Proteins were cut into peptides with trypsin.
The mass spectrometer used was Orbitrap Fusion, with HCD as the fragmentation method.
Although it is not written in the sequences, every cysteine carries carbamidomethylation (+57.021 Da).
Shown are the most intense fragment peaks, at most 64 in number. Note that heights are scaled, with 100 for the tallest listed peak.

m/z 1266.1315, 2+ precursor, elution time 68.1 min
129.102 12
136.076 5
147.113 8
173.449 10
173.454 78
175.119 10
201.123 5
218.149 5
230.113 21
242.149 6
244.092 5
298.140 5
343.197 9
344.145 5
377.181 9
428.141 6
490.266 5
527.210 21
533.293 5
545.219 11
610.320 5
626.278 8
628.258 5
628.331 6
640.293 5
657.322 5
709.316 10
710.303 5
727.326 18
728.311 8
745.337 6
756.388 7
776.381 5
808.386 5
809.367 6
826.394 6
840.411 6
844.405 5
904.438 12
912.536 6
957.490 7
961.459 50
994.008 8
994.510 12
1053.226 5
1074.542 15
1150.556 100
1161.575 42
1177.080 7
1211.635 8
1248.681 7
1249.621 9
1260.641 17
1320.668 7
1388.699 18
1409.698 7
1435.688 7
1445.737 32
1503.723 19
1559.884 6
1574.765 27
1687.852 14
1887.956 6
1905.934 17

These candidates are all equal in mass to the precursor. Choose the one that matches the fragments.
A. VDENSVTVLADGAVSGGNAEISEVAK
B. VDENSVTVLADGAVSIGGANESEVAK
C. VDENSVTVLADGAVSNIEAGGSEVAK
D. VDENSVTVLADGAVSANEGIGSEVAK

Choice B, VDENSVTVLADGAVSIGGANESEVAK.

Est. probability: 99%
Annotated peaks:
147.113  y1+
218.149  y2+
533.293  y5+
776.381  y7+
904.438  y9+
961.459  y10+
1074.542  y11+
1161.575  y12+
1260.641  y13+
1388.699  y15+
1503.723  y16+
1574.765  y17+
1687.852  y18+
1887.956  y20+
344.145  b3+
545.219  b5+
745.337  b7+
844.405  b8+
957.490  b9+
129.102  y1-H2O+
201.123  y2-NH3+
1150.556  y24-NH3++
527.210  b5-H2O+
626.278  b6-H2O+
727.326  b7-H2O+
728.311  b7-NH3+
826.394  b8-H2O+
244.092  int EN